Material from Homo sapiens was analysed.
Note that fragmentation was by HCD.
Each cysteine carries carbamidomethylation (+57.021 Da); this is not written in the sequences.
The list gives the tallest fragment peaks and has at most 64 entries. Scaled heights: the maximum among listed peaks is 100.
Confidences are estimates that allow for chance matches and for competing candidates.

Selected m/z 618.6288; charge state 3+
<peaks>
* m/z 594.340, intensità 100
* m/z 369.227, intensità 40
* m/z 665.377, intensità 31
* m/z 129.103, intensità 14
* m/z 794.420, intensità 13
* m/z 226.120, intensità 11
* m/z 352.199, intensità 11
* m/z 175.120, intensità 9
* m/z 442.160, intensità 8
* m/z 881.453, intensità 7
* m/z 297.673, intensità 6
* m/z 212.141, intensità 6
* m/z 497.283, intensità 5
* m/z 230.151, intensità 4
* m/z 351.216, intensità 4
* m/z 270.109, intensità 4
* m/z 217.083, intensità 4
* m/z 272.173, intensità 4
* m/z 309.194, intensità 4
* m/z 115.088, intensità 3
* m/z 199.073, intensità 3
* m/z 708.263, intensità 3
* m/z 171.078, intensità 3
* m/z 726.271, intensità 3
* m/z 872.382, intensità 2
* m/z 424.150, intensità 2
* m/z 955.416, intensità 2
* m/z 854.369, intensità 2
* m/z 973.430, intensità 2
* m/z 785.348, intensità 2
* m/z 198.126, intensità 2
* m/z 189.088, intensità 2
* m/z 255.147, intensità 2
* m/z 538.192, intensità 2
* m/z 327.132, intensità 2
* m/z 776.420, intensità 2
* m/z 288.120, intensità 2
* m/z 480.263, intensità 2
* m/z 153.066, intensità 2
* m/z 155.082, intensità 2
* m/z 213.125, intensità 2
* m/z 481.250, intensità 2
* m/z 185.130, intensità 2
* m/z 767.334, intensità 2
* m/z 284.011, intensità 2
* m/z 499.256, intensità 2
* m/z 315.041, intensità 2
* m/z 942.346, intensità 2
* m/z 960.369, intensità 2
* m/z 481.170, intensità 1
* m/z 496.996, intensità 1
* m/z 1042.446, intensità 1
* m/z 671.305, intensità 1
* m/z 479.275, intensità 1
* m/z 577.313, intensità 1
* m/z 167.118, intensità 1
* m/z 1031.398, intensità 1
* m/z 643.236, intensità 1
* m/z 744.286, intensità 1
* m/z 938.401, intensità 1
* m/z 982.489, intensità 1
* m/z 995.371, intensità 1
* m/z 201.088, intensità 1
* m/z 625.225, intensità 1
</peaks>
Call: KTPGN[Deamidated]GDGGSTSEAPQPPR, 99%
Mods: deamidation on N5; Monoisotopic mass: 1852.8551 Da; Intensity explained: 85%; Bonds covered: 13 of 18; Protein's organism: Homo sapiens
Peak labels:
  594.340 y5
  369.227 y3
  665.377 y6
  794.420 y7
  226.120 int PQ
  352.199 y3-NH3
  175.120 y1
  442.160 int PGN[Deamidated]GD
  881.453 y8
  297.673 y5++
  212.141 b2-H2O
  497.283 y4
  230.151 b2
  351.216 y3-H2O
  270.109 int PGN[Deamidated]
  217.083 int SE
  272.173 y2
  309.194 b3-H2O
  199.073 int SE-H2O
  171.078 int ST-H2O
  872.382 b10
  955.416 b11-H2O
  854.369 b10-H2O
  973.430 b11
  785.348 b9
  198.126 int PQ-CO
  189.088 int ST
  255.147 y2-NH3
  327.132 int PGN[Deamidated]G
  288.120 int SEA
  480.263 y4-NH3
  155.082 int PG
  213.125 b2-NH3
  767.334 b9-H2O
  499.256 b5
  1042.446 b12-H2O
  671.305 b7
  479.275 y4-H2O
  577.313 y5-NH3
  201.088 int EA